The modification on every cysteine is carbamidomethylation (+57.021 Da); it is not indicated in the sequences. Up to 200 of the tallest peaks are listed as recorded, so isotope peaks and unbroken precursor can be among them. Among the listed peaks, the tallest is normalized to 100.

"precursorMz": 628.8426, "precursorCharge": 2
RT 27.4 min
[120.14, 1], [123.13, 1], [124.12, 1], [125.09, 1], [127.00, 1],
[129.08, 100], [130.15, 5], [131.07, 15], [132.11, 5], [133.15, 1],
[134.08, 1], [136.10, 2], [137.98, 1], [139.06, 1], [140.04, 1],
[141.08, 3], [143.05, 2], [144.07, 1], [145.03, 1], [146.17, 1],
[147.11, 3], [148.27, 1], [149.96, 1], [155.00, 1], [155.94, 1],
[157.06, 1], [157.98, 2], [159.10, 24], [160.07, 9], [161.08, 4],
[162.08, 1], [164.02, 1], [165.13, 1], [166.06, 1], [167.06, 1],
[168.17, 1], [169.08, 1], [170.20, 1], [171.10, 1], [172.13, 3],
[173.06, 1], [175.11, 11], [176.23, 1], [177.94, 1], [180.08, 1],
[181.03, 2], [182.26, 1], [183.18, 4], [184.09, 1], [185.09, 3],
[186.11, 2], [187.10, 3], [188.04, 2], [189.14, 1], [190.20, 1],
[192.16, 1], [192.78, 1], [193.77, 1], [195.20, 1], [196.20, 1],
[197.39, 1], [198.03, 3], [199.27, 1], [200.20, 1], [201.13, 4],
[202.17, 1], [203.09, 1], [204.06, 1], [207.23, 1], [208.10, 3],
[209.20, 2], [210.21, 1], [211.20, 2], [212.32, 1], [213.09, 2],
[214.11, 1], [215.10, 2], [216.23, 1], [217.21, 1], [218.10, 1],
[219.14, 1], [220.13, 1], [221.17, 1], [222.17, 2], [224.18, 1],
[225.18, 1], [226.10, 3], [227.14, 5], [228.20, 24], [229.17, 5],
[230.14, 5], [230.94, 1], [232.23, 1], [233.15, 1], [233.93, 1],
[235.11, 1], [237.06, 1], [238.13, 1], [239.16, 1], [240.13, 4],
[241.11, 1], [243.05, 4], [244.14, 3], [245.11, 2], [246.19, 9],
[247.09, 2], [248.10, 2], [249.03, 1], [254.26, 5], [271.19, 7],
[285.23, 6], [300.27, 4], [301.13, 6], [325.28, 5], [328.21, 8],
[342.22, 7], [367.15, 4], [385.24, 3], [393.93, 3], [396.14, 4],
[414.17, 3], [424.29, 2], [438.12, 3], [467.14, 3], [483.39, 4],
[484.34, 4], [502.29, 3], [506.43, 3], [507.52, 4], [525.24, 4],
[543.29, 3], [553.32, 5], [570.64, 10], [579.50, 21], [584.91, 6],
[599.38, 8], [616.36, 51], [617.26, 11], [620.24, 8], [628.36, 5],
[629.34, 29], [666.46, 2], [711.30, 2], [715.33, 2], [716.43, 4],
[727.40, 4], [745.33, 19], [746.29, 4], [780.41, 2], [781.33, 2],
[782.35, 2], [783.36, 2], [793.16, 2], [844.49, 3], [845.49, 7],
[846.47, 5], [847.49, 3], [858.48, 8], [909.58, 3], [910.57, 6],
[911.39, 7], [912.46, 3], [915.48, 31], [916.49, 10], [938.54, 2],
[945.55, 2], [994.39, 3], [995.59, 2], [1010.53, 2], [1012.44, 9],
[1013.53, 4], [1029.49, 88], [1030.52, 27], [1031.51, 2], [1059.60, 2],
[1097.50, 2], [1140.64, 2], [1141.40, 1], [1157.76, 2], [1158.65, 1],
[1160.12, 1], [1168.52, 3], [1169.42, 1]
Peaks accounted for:
  1029.49 y9
  616.36 y5
  915.48 y8
  1030.52 y9 isotope
  228.20 b2
  579.50 y10++
  745.33 y6
  175.11 y1
  617.26 y5 isotope
  916.49 y8 isotope
  1012.44 y9-NH3
  246.19 y2
  599.38 y5-NH3
  858.48 y7
  325.28 b3-NH3
  484.34 a5
  727.40 y6-H2O
  746.29 y6 isotope
  1013.53 y9-NH3 isotope
  502.29 y4-NH3
Sequence: VKNGLEPCIAR
Assignment confidence: secure, 99%
Runners-up: n/a
PTMs: only the fixed ones; Formula: C53H93N17O16S; Calculated monoisotopic mass: 1255.6707 Da; Intensity explained: 40%; Backbone bonds with an ion: 8 of 10; Source protein: Isocitrate lyase (icl, I7G4E1); Position in protein: 261-271; Species: Mycolicibacterium smegmatis; Observed mass: 1255.671 Da; Residues whose order the peaks leave open: P7-I9

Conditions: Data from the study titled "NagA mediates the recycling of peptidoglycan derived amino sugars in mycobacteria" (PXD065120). The sample under study is from Mycolicibacterium smegmatis. Experimental condition: material: whole cells; medium: Middlebrook 7H9; time: mid-exponential phase (OD600 0.8); genotype: nagA deletion mutant. Digestion of the proteins employed trypsin. Measurements were performed with Orbitrap Fusion as the instrument. MS2 resolution: low (0.5 m/z tolerance).